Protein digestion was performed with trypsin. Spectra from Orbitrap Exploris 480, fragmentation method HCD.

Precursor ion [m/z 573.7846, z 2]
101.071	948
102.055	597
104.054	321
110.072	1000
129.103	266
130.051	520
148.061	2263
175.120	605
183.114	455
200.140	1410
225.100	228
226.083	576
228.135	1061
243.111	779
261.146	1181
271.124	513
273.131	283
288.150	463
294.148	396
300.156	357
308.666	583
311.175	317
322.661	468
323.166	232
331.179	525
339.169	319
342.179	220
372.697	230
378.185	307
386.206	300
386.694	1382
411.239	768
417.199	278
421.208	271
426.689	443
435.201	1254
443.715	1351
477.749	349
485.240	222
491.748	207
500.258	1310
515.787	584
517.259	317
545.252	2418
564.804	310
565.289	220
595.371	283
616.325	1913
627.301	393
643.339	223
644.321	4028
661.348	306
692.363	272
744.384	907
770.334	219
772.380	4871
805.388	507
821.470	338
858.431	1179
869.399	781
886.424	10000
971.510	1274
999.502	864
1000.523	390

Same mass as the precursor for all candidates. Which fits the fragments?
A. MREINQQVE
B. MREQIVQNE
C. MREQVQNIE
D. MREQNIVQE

Choice C (MREQVQNIE). Matched b and y ion counts: 9 for A, 7 for B, 13 for C and 9 for D.

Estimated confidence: very strong, 99%
Marked peaks:
  148.061 y1
  261.146 y2
  288.150 b2
  545.252 b4
  273.131 b4^2+
  644.321 b5
  322.661 b5^2+
  772.380 b6
  386.694 b6^2+
  886.424 b7
  443.715 b7^2+
  999.502 b8
  500.258 b8^2+
  130.051 y1-H2O
  485.240 y4-H2O
  271.124 b2-NH3
  627.301 b5-NH3
  378.185 b6-NH3^2+
  869.399 b7-NH3
  435.201 b7-NH3^2+
  491.748 b8-NH3^2+
  517.259 a4
  616.325 a5
  744.384 a6
  858.431 a7
  971.510 a8
  200.140 int. QV-CO
  228.135 int. QV
  243.111 int. QN
  342.179 int. VQN
  101.071 imm Q
  102.055 imm E
  104.054 imm M